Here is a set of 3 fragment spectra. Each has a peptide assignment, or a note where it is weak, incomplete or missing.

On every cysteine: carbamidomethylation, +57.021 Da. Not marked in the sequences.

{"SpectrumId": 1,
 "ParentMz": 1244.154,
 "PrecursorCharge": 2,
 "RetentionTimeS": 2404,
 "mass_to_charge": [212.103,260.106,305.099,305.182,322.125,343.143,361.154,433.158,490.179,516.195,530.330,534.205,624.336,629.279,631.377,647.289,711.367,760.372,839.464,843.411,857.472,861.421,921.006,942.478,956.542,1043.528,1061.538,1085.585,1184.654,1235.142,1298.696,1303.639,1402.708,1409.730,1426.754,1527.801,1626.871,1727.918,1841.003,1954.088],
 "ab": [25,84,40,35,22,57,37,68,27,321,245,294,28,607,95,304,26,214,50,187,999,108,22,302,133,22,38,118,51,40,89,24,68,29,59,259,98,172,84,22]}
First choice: (ac)-MMQTLLTVTQNVEVPETPKASK
Confidence in the match: 99%
Calculated mass: 2486.2760 Da | From protein: Melanoma-associated antigen D2 (MAGED2, Q9UNF1) | Protein's organism: Homo sapiens | Precursor neutral mass: 2486.293 Da
Ions assigned:
305.18	y3
530.33	y5
631.38	y6
857.47	y8
956.54	y9
1085.59	y10
1184.65	y11
1298.70	y12
1426.75	y13
1527.80	y14
1626.87	y15
1727.92	y16
1841.00	y17
921.01	y17^2+
1954.09	y18
305.10	b2
433.16	b3
534.21	b4
647.29	b5
760.37	b6
861.42	b7
1061.54	b9
1303.64	b11
1402.71	b12
839.46	y8-H2O
1409.73	y13-NH3
516.20	b4-H2O
629.28	b5-H2O
843.41	b7-H2O
942.48	b8-H2O
1043.53	b9-H2O
1235.14	parent-H2O^2+
260.11	MQ internal
343.14	MQT-H2O internal
361.15	MQT internal
624.34	PETPKA internal

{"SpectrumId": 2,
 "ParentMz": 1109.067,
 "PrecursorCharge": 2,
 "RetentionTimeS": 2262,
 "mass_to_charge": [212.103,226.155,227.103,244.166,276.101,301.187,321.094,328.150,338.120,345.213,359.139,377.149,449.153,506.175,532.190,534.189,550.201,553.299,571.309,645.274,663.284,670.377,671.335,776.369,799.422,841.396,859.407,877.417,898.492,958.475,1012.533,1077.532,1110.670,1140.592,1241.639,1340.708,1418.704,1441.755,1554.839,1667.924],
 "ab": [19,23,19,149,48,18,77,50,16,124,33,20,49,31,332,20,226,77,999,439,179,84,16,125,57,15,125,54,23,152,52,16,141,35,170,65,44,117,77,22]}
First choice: (ac)-MM(ox)QTLLTVTQNVEVPETPK
Confidence in the match: 75%
Not ruled out: (ac)-M(ox)MQTLLTVTQNVEVPETPK - 25%
From protein: Melanoma-associated antigen D2 (MAGED2, Q9UNF1) | Protein's organism: Homo sapiens | Precursor neutral mass: 2216.119 Da
Ions assigned under the best match:
244.17	y2
345.21	y3
571.31	y5
670.38	y6
799.42	y7
898.49	y8
1012.53	y9
1140.59	y10
1241.64	y11
1340.71	y12
1441.76	y13
1554.84	y14
1667.92	y15
321.09	b2
449.15	b3
550.20	b4
663.28	b5
776.37	b6
877.42	b7
1077.53	b9
1418.70	b12
226.16	y2-H2O
553.30	y5-H2O
532.19	b4-H2O
645.27	b5-H2O
859.41	b7-H2O
958.48	b8-H2O
227.10	PE internal
276.10	M(ox)Q internal
328.15	PET internal
359.14	M(ox)QT-H2O internal
377.15	M(ox)QT internal

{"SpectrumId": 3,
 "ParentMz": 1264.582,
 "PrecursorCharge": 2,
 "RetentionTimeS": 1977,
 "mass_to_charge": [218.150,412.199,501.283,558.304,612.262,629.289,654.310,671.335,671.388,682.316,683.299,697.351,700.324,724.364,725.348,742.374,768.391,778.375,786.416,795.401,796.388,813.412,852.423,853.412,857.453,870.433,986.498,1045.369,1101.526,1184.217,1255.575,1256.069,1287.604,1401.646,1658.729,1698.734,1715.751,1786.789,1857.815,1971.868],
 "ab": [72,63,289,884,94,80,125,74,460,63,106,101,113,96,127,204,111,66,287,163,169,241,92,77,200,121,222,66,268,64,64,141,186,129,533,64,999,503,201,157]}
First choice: IGLGSENAAGPCNWDEADIGPWAK
Confidence in the match: 99%
Calculated mass: 2527.1438 Da | From protein: Melanoma-associated antigen D2 (MAGED2, Q9UNF1) | Protein's organism: Homo sapiens | Precursor neutral mass: 2527.149 Da
Ions assigned:
218.15	y2
501.28	y4
558.30	y5
671.39	y6
786.42	y7
857.45	y8
986.50	y9
1101.53	y10
1287.60	y11
1401.65	y12
1658.73	y14
1715.75	y15
1786.79	y16
1857.82	y17
1971.87	y18
671.34	b7
742.37	b8
813.41	b9
870.43	b10
1698.73	y15-NH3
654.31	b7-NH3
724.36	b8-H2O
725.35	b8-NH3
795.40	b9-H2O
796.39	b9-NH3
852.42	b10-H2O
853.41	b10-NH3
1255.58	parent-H2O^2+
1256.07	parent-NH3^2+
412.20	GPWA internal

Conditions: Taxon: Homo sapiens. The experiment used HCD for fragmentation.